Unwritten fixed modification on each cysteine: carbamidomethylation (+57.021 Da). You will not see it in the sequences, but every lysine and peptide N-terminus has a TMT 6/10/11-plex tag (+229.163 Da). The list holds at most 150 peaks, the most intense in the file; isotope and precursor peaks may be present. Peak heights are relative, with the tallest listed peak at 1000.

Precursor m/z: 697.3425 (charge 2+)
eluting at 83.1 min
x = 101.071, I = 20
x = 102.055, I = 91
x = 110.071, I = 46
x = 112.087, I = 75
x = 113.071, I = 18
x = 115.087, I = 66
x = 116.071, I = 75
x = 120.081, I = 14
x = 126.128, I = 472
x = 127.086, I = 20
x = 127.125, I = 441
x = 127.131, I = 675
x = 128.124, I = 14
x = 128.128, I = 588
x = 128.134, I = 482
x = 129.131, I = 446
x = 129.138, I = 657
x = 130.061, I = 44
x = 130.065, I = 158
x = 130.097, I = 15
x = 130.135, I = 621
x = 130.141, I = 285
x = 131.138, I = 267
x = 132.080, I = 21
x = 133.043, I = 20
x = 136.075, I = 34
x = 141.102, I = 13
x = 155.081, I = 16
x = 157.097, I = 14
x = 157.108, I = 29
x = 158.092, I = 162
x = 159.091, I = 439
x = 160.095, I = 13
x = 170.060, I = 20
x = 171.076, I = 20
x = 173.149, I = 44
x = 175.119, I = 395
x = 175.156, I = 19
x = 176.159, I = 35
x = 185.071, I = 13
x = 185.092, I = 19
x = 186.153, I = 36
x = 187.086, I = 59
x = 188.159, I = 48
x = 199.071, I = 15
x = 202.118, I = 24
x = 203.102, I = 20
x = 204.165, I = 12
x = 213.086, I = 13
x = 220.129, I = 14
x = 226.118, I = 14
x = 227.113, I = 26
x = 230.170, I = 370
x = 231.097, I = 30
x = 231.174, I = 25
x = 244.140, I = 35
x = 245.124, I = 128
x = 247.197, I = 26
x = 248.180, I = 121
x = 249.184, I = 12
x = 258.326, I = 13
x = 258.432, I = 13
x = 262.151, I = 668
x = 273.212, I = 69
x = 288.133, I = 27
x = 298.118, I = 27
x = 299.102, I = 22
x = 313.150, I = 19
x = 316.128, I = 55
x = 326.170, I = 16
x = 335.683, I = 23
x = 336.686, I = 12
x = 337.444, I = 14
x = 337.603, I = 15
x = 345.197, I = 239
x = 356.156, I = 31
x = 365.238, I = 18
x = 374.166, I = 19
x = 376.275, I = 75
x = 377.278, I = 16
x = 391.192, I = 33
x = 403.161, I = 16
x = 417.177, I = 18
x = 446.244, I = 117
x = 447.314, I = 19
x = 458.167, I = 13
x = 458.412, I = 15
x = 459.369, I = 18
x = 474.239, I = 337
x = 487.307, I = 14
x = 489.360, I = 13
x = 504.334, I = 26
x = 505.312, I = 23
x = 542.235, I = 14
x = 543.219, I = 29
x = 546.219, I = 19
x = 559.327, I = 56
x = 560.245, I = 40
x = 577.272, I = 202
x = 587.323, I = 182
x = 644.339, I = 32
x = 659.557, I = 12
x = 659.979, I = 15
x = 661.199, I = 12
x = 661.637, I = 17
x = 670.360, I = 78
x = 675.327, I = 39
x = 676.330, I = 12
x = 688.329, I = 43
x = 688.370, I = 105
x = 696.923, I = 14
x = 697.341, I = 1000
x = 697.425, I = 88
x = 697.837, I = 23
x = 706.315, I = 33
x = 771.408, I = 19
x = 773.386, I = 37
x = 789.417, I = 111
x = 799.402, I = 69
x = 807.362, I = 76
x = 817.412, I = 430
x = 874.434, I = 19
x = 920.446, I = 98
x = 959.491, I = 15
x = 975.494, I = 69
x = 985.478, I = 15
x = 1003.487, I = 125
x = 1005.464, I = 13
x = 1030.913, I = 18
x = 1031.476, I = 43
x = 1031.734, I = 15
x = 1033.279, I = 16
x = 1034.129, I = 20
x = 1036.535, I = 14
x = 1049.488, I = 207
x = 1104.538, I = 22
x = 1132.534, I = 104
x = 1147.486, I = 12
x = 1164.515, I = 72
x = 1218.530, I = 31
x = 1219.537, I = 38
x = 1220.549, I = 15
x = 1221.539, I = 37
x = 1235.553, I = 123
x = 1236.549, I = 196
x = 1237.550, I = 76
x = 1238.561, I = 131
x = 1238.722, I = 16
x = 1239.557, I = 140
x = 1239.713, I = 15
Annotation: 175.119 = y1 +R; 262.151 = y2 +S; 391.192 = y3 +E; 577.272 = y4 +W; 706.315 = y5 +E; 807.362 = y6 +T; 920.446 = y7 +I; 1049.488 = y8 +E; 345.197 = b1 +D; 474.239 = b2 +E; 587.323 = b3 +I; 688.370 = b4 +T; 817.412 = b5 +E; 1003.487 = b6 +W; 1132.534 = b7 +E; 157.108 = y1-H2O; 158.092 = y1-NH3; 244.140 = y2-H2O; 245.124 = y2-NH3; 374.166 = y3-NH3; 560.245 = y4-NH3; 1031.476 = y8-H2O; 670.360 = b4-H2O; 799.402 = b5-H2O; 985.478 = b6-H2O; 446.244 = a2; 559.327 = a3; 789.417 = a5; 975.494 = a6; 1104.538 = a7; 697.341 = precursor^2; 203.102 = internal TE-CO; 213.086 = internal TE-H2O; 231.097 = internal TE; 288.133 = internal EW-CO; 298.118 = internal EW-H2O; 316.128 = internal EW; 403.161 = internal WES; 417.177 = internal TEW; 546.219 = internal TEWE; 102.055 = imm E; 112.087 = imm R-NH3; 159.091 = imm W; 230.170 = intact tag; 126.128 = reporter ion; 127.125 = reporter ion; 127.131 = reporter ion; 128.124 = reporter ion; 128.128 = reporter ion; 128.134 = reporter ion; 129.131 = reporter ion; 129.138 = reporter ion; 130.135 = reporter ion; 130.141 = reporter ion; 131.138 = reporter ion; 160.095 = imm W 13C; 231.174 = intact tag 13C; 697.837 = precursor^2 13C
Peptide: DEITEWESR, 99%
Modifications: only the fixed ones
Molecular formula: C57[13C]4H93N14[15N]O22
Monoisotopic mass: 1392.6724 Da
Protein: Sorting nexin-1 (Snx1, Q9WV80)
Taxon: Mus musculus
Measured neutral mass: 1392.670 Da
Order not fixed by the main ion series: none

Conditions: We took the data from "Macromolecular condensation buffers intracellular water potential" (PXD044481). The sample is from Mus musculus. The digest was prepared with trypsin. Fragmentation was carried out by HCD, with Q Exactive as the instrument.